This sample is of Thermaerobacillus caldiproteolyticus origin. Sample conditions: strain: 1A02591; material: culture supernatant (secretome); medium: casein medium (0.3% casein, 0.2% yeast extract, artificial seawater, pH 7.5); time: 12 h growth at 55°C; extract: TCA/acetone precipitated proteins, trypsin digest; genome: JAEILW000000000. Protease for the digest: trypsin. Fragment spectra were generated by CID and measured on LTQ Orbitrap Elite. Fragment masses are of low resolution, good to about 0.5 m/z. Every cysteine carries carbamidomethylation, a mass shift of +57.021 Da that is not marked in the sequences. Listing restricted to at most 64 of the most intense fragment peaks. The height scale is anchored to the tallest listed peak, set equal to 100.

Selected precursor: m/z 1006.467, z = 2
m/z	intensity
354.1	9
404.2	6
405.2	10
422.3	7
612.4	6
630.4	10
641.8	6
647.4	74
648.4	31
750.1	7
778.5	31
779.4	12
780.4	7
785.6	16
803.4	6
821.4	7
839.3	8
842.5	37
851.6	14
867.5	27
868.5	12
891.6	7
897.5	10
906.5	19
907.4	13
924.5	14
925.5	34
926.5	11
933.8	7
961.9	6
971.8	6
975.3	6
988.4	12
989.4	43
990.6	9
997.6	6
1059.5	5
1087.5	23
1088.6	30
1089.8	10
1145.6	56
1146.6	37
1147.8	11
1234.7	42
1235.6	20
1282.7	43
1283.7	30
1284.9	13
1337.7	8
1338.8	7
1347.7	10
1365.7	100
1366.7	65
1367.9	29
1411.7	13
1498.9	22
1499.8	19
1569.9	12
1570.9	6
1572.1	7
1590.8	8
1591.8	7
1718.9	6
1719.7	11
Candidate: AEELASEHGYFMPQQFK - 0.99
Formula: C91H130N22O28S
Calculated monoisotopic mass: 2010.9146 Da
Intensity explained: 77%
Bonds covered: 11 of 16
Source protein: Cysteine synthase (HNR31_003544, A0A7W0BZF2)
Species: Thermaerobacillus caldiproteolyticus
Stretches of unproven order: A1-L4, P13-Q14, F16-K17
Assigned peaks: [(422.3, "y3"), (647.4, "y5"), (778.5, "y6"), (925.5, "y7"), (1088.6, "y8"), (1145.6, "y9"), (1282.7, "y10"), (641.8, "y10 2+"), (1411.7, "y11"), (1498.9, "y12"), (750.1, "y12 2+"), (1569.9, "y13"), (785.6, "y13 2+"), (867.5, "b8"), (924.5, "b9"), (1087.5, "b10"), (1234.7, "b11"), (1365.7, "b12"), (1590.8, "b14"), (1718.9, "b15"), (404.2, "y3-H2O"), (405.2, "y3-NH3"), (630.4, "y5-NH3"), (897.5, "y15-H2O 2+"), (1347.7, "b12-H2O"), (1059.5, "a10"), (1337.7, "a12"), (906.5, "y15 2+ or b9-H2O"), (997.6, "p-H2O 2+"), (648.4, "y5 13C"), (779.4, "y6 13C"), (868.5, "b8 13C"), (926.5, "y7 13C"), (1089.8, "y8 13C"), (1146.6, "y9 13C"), (1235.6, "b11 13C"), (1283.7, "y10 13C"), (1366.7, "b12 13C"), (1499.8, "y12 13C"), (1570.9, "y13 13C"), (1591.8, "b14 13C")]